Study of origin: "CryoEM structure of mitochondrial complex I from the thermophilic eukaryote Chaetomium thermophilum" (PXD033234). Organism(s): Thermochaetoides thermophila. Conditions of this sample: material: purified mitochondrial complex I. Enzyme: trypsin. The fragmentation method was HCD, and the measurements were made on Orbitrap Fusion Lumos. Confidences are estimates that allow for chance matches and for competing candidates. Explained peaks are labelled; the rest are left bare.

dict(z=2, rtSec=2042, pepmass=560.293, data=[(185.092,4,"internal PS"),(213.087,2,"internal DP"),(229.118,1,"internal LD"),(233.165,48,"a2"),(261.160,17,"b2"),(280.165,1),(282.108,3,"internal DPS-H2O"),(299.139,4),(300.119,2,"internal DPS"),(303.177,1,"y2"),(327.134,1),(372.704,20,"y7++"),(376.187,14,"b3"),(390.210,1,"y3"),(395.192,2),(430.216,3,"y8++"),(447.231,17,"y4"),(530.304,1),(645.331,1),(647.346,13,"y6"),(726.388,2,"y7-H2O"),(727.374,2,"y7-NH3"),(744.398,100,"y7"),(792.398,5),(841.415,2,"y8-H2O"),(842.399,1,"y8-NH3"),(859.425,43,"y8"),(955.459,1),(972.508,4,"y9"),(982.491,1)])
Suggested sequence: FLDPSLGSQR
Posterior probability: 99%
Lower-ranked matches: none close
Modifications: none | Theoretical neutral mass: 1118.5720 Da | Explained intensity: 94% | Protein: Large ribosomal subunit protein mL38 (CTHT_0028920, G0S7V2) | Observed mass: 1118.571 Da | Stretches of unproven order: S5-L6, Q9-R10
Apparently also in the isolation window: YYFDNIQR, 2+, precursor 559.77. Ions: 327.13 = b2; 530.30 = y4; 645.33 = y5; 792.40 = y6; 955.46 = y7